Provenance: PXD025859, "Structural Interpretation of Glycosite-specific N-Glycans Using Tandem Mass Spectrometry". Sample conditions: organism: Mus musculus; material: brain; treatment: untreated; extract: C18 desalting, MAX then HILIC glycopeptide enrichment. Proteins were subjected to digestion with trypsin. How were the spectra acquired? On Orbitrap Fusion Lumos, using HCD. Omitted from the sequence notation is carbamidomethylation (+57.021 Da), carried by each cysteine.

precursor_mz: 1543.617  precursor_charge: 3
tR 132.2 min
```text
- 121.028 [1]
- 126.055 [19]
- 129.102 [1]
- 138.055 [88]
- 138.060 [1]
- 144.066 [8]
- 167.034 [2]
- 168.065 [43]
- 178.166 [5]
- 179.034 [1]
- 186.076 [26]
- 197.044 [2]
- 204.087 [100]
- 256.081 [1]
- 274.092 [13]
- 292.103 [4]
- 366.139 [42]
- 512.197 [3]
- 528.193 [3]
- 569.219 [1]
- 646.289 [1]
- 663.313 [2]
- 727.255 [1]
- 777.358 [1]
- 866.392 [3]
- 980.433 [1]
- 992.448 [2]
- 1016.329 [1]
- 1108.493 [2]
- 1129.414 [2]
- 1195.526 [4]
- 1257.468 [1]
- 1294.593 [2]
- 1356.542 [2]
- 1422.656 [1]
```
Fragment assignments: no assignments
Possible peptides: no confident match
Precursor neutral mass: 4627.829 Da